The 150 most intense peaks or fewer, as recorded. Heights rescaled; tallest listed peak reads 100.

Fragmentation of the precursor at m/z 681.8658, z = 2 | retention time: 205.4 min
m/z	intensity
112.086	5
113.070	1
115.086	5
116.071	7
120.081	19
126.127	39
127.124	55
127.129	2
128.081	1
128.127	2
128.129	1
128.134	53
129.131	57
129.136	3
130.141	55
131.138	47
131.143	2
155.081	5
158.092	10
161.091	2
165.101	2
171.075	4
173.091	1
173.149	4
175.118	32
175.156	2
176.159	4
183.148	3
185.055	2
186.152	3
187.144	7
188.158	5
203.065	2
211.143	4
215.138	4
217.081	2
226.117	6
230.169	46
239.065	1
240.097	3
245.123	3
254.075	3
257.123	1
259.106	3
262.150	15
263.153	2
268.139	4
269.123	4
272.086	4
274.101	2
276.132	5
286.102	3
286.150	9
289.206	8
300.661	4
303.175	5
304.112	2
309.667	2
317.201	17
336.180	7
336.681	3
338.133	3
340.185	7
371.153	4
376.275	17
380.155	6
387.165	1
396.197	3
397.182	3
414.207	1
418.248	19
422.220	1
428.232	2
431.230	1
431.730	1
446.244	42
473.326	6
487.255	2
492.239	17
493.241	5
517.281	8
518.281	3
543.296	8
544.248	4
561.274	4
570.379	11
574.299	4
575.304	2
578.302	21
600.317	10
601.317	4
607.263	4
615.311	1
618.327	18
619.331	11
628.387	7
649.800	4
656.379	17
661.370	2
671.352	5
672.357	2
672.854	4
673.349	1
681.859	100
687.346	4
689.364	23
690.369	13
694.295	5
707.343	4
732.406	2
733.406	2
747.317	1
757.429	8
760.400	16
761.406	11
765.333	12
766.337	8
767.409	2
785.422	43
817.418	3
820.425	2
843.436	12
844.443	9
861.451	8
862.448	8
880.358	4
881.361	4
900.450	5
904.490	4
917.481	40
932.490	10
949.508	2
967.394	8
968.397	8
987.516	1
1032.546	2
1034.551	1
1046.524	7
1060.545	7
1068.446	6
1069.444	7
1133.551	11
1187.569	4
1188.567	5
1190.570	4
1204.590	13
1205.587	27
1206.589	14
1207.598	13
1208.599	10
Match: [+229.1629]-SEPLEFQQR
ID confidence: 0.99
Modified residues: a TMT 6/10/11-plex tag on the N-terminus
Elemental formula: C57[13C]4H96N15[15N]O19
Calculated monoisotopic mass: 1361.7142 Da
Precursor error: +2.1 ppm
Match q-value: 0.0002
Protein match: Uncharacterized protein (CHLRE_01g015850v5, A8HPK6)
Residues: 244-252
Neutral mass: 1361.717 Da
Residues the ladder does not order: none
Fragment annotation: 112.09 is R-NH3 immonium, 120.08 is F immonium, 126.13 is reporter, 127.12 is reporter, 127.13 is reporter, 128.13 is reporter, 128.13 is reporter, 128.13 is reporter, 129.13 is reporter, 129.14 is reporter, 130.14 is reporter, 131.14 is reporter, 131.14 is reporter, 158.09 is y1-NH3, 175.12 is y1, 230.17 is tag ion, 286.15 is y2-NH3, 289.21 is a1, 303.18 is y2, 317.20 is b1, 340.19 is internal EPL, 414.21 is y3-NH3, 418.25 is a2, 428.23 is b2-H2O, 431.23 is y3, 446.24 is b2, 487.26 is internal PLEF, 543.30 is b3, 561.27 is y4-NH3, 578.30 is y4, 615.31 is internal PLEFQ, 628.39 is a4, 656.38 is b4, 672.85 is prec-H2O++, 673.35 is prec-H2O++ M+1, 681.86 is prec++, 707.34 is y5, 757.43 is a5, 767.41 is b5-H2O, 785.42 is b5, 820.43 is y6, 900.45 is y7-NH3, 904.49 is a6, 917.48 is y7, 932.49 is b6, 1032.55 is a7, 1046.52 is y8, 1060.55 is b7
Another precursor seems to contribute: [+229.1629]-SEATAATLTSDASDTESR (3+), giving 262.15 is y2, 492.24 is y4, 517.28 is b3, 607.26 is y5, 618.33 is b4, 689.36 is b5, 694.30 is y6, 760.40 is b6, 765.33 is y7, 861.45 is b7, 880.36 is y8, 967.39 is y9, 1068.45 is y10

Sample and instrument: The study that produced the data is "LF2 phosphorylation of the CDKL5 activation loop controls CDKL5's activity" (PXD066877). Source organism: Chlamydomonas reinhardtii. Digested with trypsin. The spectra were recorded with HCD fragmentation.